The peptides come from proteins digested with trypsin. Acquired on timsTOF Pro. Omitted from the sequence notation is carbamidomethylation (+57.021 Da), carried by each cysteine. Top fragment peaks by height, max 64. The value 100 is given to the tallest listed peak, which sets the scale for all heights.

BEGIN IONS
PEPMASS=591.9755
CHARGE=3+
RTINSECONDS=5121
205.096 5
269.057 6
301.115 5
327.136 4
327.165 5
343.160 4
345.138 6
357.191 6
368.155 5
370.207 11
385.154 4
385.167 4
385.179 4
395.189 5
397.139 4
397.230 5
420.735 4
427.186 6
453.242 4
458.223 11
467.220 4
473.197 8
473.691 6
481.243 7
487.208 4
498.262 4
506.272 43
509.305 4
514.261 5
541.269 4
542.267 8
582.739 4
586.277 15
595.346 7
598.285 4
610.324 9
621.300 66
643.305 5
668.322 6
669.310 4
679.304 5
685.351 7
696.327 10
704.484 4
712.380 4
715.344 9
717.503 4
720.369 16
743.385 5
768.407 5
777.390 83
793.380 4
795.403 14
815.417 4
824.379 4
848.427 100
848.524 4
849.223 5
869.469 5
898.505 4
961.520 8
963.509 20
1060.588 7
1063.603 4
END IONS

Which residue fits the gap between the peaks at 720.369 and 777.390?
The observed gap, 57.021, agrees with the residue mass of glycine (G), 57.021.

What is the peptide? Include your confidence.
GATDINAAVLAGVDMISR 99%

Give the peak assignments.
internal DIN 343.160, b4 345.138, internal INAA 370.207, b5 458.223, y4 506.272, y5 621.300, b7 643.305, b8-18 696.327, y6 720.369, y7 777.390, b9-18 795.403, y8 848.427, y9 961.520, y10 1060.588

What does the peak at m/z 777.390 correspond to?
For m/z 777.390, the assignment is y7: the last 7 residues (GVDMISR), charge 1+.

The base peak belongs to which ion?
mz=848.427; ion=y8; description=the last 8 residues (AGVDMISR), charge 1+

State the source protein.
Inter-alpha-trypsin inhibitor heavy chain H3-like (LOC113055654, A0A6P6KZZ9, Carassius auratus), residues 351 to 368; the same sequence is also encoded elsewhere (other genes: 6).